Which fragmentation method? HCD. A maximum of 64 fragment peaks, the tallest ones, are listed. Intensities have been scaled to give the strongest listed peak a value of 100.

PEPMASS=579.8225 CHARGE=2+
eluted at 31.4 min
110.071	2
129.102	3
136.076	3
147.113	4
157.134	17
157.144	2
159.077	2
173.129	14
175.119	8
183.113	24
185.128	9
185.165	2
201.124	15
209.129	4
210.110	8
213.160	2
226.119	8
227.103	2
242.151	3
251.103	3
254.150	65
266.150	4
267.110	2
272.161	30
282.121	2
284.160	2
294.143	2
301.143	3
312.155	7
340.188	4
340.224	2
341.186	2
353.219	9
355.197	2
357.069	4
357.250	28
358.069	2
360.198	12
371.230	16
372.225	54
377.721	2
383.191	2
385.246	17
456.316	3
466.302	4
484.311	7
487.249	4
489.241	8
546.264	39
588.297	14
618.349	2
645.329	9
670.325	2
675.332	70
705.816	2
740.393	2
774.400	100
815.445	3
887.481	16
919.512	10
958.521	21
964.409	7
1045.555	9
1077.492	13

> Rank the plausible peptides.
LSAIVSTDPQK [99%]

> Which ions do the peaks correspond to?
129.10: y1-H2O
147.11: y1
157.13: int(AI-CO)
159.08: int(SA)
173.13: a2
183.11: b2-H2O
185.13: int(AI)
185.17: int(IV-CO)
201.12: b2
213.16: int(IV)
226.12: int(PQ)
254.15: b3-H2O
272.16: b3
355.20: y3-NH3
357.25: a4
371.23: int(SAIV)
372.23: y3
385.25: b4
456.32: a5
466.30: b5-H2O
484.31: b5
487.25: y4
588.30: y5
675.33: y6
774.40: y7
887.48: y8
958.52: y9
1045.56: y10

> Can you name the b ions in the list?
b2, b3, b4 and b5.

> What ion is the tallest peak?
It is y7 at m/z 774.400: the last 7 residues (VSTDPQK), charge 1+.

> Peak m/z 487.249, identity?
m/z 487.249 is y4: the last 4 residues (DPQK), charge 1+.